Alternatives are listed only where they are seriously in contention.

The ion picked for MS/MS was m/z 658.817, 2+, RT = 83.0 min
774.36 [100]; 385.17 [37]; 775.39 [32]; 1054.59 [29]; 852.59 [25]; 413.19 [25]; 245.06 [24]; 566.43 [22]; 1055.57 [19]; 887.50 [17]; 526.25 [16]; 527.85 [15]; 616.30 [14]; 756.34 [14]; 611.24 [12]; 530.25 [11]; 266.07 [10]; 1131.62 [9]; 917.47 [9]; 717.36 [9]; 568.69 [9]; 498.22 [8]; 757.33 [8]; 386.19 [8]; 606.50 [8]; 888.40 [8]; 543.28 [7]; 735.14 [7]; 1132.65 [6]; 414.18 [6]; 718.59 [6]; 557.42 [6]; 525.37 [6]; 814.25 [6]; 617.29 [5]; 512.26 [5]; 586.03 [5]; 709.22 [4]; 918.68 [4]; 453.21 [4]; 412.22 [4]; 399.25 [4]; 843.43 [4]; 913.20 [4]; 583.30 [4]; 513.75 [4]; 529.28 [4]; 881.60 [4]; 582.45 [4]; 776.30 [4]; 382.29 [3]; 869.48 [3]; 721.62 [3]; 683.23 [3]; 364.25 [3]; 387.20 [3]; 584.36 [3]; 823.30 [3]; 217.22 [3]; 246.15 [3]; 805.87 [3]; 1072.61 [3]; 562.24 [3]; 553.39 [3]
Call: QGPFLGTSFHPE - 99%
Modified residues: none
Intensity explained: 62%
Bond coverage: 8 of 11
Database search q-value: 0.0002
Species: Schizosaccharomyces pombe
Observed mass: 1315.619 Da
Identified fragments: 245.06 (y2+), 266.07 (b3-NH3+), 364.25 (y3-H2O+), 382.29 (y3+), 412.22 (b4-H2O+), 413.19 (b4-NH3+), 414.18 (b4-NH3+ isotope), 512.26 (y4-NH3+), 525.37 (b5-H2O+), 526.25 (b5-NH3+), 529.28 (y4+), 543.28 (b5+), 566.43 (y10++), 582.45 (b6-H2O+), 583.30 (b6-NH3+), 616.30 (y5+), 617.29 (y5+ isotope), 717.36 (y6+), 756.34 (y7-H2O+), 757.33 (y7-H2O+ isotope), 774.36 (y7+), 775.39 (y7+ isotope), 869.48 (y8-H2O+), 887.50 (y8+), 888.40 (y8+ isotope), 917.47 (b9-H2O+), 1054.59 (b10-H2O+), 1072.61 (b10+), 1131.62 (y10+), 1132.65 (y10+ isotope)

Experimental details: The sample material stems from Schizosaccharomyces pombe OY26. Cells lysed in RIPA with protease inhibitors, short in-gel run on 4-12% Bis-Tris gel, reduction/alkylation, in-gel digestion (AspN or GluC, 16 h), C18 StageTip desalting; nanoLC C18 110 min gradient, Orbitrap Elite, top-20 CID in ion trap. Recorded for this sample: strain: oy26; material: whole cell lysate; extract: in-gel digest with GluC. Protein digestion was performed with Glu-C. Fragmentation by CID; spectra measured on LTQ Orbitrap Elite. Fragment masses are of low resolution, good to about 0.5 m/z.